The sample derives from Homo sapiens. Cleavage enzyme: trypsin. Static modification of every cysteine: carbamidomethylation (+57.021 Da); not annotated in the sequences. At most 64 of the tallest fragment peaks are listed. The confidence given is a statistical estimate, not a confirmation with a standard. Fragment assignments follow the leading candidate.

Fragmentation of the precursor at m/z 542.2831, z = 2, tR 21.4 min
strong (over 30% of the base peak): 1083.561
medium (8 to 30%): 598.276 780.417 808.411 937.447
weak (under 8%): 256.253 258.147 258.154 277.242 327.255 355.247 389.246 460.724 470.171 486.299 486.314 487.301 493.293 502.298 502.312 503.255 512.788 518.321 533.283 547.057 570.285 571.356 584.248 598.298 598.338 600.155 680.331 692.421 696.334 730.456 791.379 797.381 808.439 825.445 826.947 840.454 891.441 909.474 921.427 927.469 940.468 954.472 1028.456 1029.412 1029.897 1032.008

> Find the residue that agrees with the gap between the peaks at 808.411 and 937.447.
For a gap of 129.036, the match is glutamate (E), with residue mass 129.043.

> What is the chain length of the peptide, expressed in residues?
8 residues in total.

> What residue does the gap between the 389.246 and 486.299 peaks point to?
Here the gap is 97.053, a match for proline (P) with its residue mass of 97.053.

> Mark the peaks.
389.246 -> y3 | 486.299 -> y4 | 927.469 -> y7 | 355.247 -> b3 | 598.276 -> b4 | 808.411 -> b6 | 937.447 -> b7 | 258.147 -> y2-H2O | 791.379 -> b6-NH3 | 460.724 -> b7-NH3²⁺ | 327.255 -> a3 | 570.285 -> a4 | 780.417 -> a6 | 493.293 -> precursor-H3PO4²⁺ | 533.283 -> precursor-H2O²⁺ | 1083.561 -> precursor

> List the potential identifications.
  RVVY(ph)PLEK, probability 99%

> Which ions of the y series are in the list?
y3, y4 and y7.

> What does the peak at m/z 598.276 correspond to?
m/z 598.276 represents b4, namely the first 4 residues (RVVY), charge 1+.